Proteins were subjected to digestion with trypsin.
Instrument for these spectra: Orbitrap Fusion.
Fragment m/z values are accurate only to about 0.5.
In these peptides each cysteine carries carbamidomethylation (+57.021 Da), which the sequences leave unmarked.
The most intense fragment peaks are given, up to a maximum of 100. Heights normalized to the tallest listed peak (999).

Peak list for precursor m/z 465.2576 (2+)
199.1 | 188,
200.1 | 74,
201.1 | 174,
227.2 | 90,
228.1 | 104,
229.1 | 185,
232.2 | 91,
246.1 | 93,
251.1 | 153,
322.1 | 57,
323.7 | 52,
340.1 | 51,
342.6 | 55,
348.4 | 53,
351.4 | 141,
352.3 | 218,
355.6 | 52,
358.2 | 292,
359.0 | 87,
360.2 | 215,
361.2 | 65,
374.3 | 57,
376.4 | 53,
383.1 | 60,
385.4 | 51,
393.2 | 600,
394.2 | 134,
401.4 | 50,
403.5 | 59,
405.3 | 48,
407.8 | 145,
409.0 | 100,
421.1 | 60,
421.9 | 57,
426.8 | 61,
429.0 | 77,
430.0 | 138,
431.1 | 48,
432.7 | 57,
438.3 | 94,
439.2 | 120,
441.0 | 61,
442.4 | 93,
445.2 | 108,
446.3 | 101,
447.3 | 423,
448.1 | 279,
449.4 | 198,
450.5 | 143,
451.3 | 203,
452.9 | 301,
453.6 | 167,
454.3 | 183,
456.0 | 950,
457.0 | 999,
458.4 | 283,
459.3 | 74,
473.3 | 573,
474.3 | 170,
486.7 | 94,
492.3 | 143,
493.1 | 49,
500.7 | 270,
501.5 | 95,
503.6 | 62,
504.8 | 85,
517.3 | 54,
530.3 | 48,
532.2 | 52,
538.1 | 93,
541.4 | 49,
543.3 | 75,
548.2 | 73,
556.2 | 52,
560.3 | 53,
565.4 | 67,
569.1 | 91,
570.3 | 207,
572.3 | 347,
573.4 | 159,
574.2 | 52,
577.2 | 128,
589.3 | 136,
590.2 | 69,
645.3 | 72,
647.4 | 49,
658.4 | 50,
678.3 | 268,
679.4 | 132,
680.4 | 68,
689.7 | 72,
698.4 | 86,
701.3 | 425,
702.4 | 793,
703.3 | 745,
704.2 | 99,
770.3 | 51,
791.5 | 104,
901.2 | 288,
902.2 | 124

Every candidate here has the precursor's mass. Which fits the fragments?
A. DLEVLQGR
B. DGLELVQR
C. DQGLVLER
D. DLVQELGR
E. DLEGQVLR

Option A. Count of matched b and y ions: 12 for A, 1 for B, 1 for C, 8 for D and 7 for E.

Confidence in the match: 0.98
Identified fragments: 232.2 -> y2, 360.2 -> y3, 473.3 -> y4, 572.3 -> y5, 701.3 -> y6, 351.4 -> y6^2+, 407.8 -> y7^2+, 229.1 -> b2, 358.2 -> b3, 570.3 -> b5, 698.4 -> b6, 340.1 -> b3-H2O, 439.2 -> b4-H2O, 201.1 -> a2, 456.0 -> parent-H2O^2+, 359.0 -> b3 isotope, 361.2 -> y3 isotope, 474.3 -> y4 isotope, 573.4 -> y5 isotope